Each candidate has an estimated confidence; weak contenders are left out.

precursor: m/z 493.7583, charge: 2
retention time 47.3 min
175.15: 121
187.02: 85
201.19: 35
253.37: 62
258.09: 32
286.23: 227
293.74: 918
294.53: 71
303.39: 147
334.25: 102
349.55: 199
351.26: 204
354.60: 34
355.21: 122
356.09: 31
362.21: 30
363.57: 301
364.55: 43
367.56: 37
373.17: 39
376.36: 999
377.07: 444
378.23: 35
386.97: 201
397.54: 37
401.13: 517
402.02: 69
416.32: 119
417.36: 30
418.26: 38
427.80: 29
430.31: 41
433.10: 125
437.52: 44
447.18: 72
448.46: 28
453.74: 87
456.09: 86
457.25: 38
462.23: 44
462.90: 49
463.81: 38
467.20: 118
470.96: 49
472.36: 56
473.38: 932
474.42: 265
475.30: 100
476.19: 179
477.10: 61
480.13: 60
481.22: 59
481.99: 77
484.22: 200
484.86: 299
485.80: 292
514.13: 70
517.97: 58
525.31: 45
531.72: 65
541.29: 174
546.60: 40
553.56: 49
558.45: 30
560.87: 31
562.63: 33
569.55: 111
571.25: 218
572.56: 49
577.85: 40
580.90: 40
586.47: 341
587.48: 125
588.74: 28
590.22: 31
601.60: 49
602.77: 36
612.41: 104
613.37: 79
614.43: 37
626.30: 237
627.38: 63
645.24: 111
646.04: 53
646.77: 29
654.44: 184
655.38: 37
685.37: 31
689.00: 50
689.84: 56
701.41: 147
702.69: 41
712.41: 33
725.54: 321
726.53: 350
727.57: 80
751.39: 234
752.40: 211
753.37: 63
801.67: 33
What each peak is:
175.15 y1 +R
303.39 y2 +K
416.32 y3 +L
473.38 y4 +G
586.47 y5 +L
293.74 y5 2+
701.41 y6 +D
351.26 y6 2+
386.97 y7 2+ +A
401.13 b4
571.25 b6 +LG
187.02 a2
258.09 a3
286.23 y2-NH3 or b3
484.86 prec-H2O 2+
402.02 b4 M+1
417.36 y3 M+1
474.42 y4 M+1
587.48 y5 M+1
Match: C(+39.99)AADLGLKR, 75%

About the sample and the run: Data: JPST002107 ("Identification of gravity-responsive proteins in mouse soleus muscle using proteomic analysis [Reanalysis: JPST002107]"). Sample source (organism): Mus musculus. Sample conditions: strain: C57BL/6J; material: soleus muscle; treatment: hypergravity. Digestion enzyme: trypsin. Source instrument: LTQ Orbitrap Elite. Low-resolution MS/MS; allow 0.5 m/z on fragment masses.